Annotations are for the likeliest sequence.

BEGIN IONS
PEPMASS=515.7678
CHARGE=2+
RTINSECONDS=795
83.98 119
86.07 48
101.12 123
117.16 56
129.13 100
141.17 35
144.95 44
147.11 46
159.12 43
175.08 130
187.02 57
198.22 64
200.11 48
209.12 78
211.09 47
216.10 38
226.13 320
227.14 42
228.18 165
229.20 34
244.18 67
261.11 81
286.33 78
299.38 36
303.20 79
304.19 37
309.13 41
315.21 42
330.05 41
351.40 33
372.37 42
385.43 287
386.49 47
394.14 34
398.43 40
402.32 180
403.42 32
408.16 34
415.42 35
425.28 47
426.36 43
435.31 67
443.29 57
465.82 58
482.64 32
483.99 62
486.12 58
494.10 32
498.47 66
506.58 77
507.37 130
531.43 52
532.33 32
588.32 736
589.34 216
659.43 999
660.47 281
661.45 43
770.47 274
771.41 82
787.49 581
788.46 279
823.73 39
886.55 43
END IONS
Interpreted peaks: 117.16 -> a2, 175.08 -> y1, 216.10 -> a3, 226.13 -> b3-H2O, 244.18 -> b3, 303.20 -> y2, 372.37 -> b4, 385.43 -> y7-H2O++, 402.32 -> y3, 403.42 -> y3 isotope, 425.28 -> b5-H2O, 443.29 -> b5, 531.43 -> y4, 588.32 -> y5, 589.34 -> y5 isotope, 659.43 -> y6, 660.47 -> y6 isotope, 770.47 -> y7-NH3, 771.41 -> y7-NH3 isotope, 787.49 -> y7, 788.46 -> y7 isotope, 886.55 -> y8
Peptide call: GSVQAGEVQR
Assignment confidence: confident, 99%
Modifications: none
Molecular formula: C41H71N15O16
Explained intensity: 67%
Bond coverage: 8 of 9
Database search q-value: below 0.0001
From protein: Formin FRM1 (FRM1, S8F5G6)
Residues: 658-667
Species: Toxoplasma gondii
Residues whose order the peaks leave open: G1-S2

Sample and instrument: The sample analysed here came from Toxoplasma gondii. Proteins were proteolysed with trypsin. Instrument: Orbitrap Eclipse. Expect fragment mass errors of up to 0.5 m/z.